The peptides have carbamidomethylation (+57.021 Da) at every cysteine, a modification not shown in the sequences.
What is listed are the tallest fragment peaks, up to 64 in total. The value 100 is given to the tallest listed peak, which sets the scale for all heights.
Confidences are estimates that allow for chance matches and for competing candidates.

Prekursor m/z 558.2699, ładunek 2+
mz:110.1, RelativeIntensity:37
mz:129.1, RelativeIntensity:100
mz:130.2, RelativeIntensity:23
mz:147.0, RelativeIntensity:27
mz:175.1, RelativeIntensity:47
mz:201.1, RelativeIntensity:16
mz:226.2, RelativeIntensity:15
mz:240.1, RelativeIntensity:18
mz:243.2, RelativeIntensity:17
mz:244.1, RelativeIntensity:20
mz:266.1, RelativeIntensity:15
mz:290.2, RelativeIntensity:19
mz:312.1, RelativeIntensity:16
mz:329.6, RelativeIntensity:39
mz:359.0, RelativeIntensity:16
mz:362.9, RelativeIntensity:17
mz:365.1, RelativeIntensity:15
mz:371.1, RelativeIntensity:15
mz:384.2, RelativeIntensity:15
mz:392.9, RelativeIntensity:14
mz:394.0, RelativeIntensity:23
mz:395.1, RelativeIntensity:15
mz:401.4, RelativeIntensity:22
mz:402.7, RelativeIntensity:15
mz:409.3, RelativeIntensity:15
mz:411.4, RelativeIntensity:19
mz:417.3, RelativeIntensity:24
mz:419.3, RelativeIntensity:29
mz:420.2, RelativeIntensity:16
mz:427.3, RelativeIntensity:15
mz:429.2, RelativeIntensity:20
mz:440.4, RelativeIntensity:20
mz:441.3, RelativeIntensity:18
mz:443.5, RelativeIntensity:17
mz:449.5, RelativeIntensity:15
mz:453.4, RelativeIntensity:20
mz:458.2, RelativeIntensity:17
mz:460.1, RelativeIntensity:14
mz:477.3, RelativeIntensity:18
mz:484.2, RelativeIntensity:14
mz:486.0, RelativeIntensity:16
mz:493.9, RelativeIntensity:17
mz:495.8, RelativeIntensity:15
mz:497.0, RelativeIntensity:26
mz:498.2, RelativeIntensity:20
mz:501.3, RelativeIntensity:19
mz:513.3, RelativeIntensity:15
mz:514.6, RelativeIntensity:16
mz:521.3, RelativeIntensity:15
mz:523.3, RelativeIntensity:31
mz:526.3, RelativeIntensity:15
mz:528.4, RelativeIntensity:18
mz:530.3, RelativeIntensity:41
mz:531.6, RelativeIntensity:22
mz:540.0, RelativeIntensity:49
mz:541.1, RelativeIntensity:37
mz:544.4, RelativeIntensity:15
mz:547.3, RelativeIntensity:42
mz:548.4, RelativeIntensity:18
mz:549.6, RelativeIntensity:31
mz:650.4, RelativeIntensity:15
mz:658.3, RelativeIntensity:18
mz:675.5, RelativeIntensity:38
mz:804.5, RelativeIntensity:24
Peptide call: (-17.03)-QSLEQKEDR
Posterior probability: 0.99
Lower-ranked matches: none found
Elemental formula: C45H74N14O19 | Calculated mass: 1114.5255 Da | Matched intensity: 22% | Bond coverage: 6 of 8 | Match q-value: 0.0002
Peak identities: 175.1 [y1] | 290.2 [y2] | 312.1 [b3] | 419.3 [y3] | 530.3 [y4-NH3] | 547.3 [y4] | 548.4 [y4 iso1] | 549.6 [prec-H2O²⁺] | 658.3 [y5-NH3] | 675.5 [y5] | 804.5 [y6]

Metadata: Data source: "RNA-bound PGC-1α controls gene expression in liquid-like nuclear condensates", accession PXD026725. The sample was sourced from Mus musculus. The study asks how the C-terminal domain of the transcriptional coactivator PGC-1α binds RNA and assembles protein complexes in muscle cells. Recombinant His-tagged PGC-1α CTD was used to pull down interacting proteins from C2C12 myotube nuclear extracts, with or without RNase treatment, against no-bait controls; TMT proteomics was also performed. For digestion, trypsin was used. Low-resolution MS/MS; allow 0.5 m/z on fragment masses.